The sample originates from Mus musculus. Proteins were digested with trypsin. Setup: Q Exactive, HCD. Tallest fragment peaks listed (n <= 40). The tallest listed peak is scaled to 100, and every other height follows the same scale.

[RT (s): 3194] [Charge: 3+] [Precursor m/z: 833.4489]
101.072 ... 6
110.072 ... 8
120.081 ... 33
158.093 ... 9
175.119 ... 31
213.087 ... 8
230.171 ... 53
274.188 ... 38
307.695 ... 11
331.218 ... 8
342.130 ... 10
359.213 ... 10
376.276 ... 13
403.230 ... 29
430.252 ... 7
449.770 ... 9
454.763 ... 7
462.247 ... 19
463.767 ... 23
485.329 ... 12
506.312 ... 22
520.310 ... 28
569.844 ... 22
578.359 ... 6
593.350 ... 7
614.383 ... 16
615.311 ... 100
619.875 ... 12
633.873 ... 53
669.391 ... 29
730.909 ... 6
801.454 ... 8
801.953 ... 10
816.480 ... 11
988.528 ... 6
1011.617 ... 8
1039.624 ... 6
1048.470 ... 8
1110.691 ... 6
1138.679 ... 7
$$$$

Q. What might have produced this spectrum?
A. (tmt)-LRDQPSLVQAIFNGDPDEVR
P(correct): 0.99
Other contenders: nothing close

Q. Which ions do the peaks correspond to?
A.
mz,ion
615.311,y(5)+
633.873,b(9)++
230.171,whole tag
274.188,y(2)+
120.081,imm F
175.119,y(1)+
403.230,y(3)+
669.391,b(10)++
520.310,b(7)++
463.767,b(6)++
569.844,b(8)++
614.383,b(3)+
307.695,b(3)++
342.130,internal-PDE
158.093,y(1)-NH3+
1048.470,y(9)+
213.087,internal-DP
454.763,b(6)-H2O++
1138.679,b(8)+
101.072,imm Q
1110.691,a(8)+

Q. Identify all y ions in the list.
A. y1, y2, y3, y5 and y9.

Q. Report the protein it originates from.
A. Serine/threonine-protein phosphatase 6 regulatory ankyrin repeat subunit A (Ankrd28, Q505D1), residues 6 to 25.